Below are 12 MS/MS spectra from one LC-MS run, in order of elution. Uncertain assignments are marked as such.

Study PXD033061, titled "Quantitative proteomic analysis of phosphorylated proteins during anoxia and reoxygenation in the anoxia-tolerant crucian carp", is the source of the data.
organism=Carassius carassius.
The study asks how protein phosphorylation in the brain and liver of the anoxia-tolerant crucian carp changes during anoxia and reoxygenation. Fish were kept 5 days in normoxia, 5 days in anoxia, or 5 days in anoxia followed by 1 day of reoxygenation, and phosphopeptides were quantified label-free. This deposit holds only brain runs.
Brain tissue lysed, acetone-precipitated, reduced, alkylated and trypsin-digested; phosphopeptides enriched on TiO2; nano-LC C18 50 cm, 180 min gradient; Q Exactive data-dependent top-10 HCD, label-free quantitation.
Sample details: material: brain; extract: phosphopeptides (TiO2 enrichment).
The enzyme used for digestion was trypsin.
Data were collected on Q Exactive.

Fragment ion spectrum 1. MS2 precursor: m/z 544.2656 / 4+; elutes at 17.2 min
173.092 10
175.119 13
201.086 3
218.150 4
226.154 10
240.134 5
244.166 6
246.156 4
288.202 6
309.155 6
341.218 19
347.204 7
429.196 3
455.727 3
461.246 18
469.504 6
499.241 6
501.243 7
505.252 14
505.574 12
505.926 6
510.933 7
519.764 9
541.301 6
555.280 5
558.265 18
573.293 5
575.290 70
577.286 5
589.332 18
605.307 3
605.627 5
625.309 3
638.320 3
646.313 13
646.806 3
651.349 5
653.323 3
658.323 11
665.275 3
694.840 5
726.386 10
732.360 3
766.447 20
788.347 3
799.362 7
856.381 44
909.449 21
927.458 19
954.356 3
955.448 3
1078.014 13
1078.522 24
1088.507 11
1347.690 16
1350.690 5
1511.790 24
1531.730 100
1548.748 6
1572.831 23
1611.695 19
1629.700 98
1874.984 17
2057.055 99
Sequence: no reliable match

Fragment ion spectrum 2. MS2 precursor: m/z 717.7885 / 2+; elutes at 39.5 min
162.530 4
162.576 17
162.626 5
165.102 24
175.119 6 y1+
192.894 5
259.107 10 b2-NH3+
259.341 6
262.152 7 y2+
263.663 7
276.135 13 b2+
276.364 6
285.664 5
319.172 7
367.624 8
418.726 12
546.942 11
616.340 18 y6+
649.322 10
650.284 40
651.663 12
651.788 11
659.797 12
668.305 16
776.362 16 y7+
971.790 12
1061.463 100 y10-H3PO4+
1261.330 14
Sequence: FQSES[Phospho]C[Carbamidomethyl]PSGLSR
Est. probability: 50%
Other possibilities: FQS[Phospho]ESC[Carbamidomethyl]PSGLSR 40%

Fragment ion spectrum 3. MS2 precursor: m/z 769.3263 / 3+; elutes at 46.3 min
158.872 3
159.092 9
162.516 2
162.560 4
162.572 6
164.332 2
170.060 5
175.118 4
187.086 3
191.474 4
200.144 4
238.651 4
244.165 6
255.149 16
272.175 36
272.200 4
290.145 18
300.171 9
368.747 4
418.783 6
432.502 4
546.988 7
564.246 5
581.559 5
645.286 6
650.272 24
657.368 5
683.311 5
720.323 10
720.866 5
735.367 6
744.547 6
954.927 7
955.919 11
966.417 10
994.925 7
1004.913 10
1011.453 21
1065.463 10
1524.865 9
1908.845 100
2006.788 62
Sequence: unassigned

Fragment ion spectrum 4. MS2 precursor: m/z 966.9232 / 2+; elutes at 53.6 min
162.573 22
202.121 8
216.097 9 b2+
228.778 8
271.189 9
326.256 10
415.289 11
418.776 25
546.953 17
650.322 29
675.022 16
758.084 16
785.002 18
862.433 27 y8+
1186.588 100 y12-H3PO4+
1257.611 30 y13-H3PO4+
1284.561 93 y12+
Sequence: SQSTSSAPTGS[Phospho]PTLAMSSR
Est. probability: 50%

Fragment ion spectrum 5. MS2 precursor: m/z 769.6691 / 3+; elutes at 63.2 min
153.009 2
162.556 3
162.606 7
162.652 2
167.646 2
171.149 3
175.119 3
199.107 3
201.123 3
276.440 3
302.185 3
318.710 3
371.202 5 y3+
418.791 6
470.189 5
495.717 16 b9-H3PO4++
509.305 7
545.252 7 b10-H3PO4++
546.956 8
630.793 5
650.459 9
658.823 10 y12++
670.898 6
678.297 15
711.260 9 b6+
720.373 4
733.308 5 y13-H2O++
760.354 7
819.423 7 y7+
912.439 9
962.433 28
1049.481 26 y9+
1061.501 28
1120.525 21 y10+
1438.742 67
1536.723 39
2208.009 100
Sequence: HQDSENLS[Phospho]PVADDSFTISHK
Est. probability: 90%

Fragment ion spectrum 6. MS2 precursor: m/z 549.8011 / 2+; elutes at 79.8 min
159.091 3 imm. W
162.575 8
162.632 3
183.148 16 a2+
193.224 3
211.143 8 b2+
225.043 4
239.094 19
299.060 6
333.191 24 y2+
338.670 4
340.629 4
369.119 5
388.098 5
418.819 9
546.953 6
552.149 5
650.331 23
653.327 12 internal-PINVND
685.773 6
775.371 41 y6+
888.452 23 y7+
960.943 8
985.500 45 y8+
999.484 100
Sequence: IPINVNDWK
Est. probability: 80%

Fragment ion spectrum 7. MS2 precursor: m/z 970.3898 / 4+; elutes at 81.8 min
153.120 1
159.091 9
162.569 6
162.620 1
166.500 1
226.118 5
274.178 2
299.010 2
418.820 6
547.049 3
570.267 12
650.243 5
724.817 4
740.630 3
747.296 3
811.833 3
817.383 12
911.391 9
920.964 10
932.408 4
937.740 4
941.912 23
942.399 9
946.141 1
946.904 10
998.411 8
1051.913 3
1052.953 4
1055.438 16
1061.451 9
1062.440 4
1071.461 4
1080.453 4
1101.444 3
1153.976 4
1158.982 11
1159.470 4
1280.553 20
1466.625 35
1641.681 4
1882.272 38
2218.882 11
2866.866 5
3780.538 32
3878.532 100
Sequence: not identified

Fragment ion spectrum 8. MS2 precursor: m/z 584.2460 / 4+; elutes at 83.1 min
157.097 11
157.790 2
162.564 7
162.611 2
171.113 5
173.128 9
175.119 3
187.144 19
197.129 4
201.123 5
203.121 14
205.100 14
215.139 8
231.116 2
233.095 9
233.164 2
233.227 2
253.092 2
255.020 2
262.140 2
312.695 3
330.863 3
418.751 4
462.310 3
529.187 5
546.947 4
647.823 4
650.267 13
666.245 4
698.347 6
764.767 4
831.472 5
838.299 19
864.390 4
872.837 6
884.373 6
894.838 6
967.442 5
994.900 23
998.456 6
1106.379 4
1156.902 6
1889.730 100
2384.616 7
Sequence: no confident match

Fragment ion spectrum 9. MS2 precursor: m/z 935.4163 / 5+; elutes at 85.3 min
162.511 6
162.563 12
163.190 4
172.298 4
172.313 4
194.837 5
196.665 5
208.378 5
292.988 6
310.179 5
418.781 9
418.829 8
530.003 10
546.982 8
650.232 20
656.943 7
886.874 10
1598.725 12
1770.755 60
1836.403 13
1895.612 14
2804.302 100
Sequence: not identified

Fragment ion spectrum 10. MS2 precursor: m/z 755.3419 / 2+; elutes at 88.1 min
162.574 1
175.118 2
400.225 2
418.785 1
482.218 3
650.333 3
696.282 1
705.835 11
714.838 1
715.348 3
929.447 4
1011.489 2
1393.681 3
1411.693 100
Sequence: none found

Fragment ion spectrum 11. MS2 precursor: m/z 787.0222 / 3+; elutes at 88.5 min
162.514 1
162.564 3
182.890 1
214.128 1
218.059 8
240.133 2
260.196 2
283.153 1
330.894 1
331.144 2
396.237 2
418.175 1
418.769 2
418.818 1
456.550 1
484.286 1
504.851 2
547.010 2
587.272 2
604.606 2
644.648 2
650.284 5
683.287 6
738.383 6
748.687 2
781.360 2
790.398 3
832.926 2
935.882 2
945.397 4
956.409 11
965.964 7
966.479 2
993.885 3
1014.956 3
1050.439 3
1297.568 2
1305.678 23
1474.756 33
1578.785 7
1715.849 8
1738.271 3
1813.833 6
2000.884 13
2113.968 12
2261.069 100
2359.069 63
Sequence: unidentified

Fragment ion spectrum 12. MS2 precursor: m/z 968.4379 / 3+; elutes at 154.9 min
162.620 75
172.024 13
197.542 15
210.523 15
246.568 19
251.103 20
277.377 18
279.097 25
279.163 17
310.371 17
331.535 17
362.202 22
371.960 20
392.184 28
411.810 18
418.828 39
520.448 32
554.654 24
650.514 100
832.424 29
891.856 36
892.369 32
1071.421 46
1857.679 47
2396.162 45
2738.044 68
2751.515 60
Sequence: none found